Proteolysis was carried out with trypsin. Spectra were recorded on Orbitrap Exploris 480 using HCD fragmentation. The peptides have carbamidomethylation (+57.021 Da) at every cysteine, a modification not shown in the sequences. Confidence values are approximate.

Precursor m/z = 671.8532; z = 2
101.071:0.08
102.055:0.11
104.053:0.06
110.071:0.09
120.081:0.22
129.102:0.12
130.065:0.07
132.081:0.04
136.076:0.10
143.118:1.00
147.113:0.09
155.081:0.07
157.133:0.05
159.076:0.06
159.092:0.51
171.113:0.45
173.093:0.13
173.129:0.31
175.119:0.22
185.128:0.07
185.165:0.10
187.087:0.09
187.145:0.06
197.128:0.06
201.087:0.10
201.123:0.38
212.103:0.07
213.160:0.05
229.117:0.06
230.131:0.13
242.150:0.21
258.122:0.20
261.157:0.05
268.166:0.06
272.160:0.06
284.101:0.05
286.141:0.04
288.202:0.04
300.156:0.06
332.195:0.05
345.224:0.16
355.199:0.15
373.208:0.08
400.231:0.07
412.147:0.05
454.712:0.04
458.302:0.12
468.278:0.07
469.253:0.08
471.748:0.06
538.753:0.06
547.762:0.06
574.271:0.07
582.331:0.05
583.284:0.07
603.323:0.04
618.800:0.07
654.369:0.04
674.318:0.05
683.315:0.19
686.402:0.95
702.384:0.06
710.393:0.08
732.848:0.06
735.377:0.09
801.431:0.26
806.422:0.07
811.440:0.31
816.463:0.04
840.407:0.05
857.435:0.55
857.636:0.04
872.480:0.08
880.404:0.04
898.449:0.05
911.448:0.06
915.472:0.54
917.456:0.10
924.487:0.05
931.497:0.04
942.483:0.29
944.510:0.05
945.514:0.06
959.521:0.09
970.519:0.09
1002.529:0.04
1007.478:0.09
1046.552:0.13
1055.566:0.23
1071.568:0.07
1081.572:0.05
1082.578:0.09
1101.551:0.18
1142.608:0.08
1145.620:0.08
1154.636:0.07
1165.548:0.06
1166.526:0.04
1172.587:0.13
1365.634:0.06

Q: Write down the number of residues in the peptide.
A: 12 residues.

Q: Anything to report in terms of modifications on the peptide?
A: Nope.

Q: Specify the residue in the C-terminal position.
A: R (arginine).

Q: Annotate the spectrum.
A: 143.118 [a2], 686.402 [y6], 915.472 [y8], 159.092 [immonium W], 171.113 [b2], 801.431 [y7], 175.119 [y1], 242.150 [b3], 1101.551 [y9], 345.224 [y3], 1172.587 [y10], 104.053 [immonium M], 898.449 [y8-NH3], 288.202 [y2]

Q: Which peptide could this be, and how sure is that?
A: GIAWNDPMIGIR
Est. probability: 0.99

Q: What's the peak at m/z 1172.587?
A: m/z 1172.587 is identified as y10, representing the last 10 residues (AWNDPMIGIR), charge 1+.

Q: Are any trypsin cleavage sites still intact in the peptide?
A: No site was missed.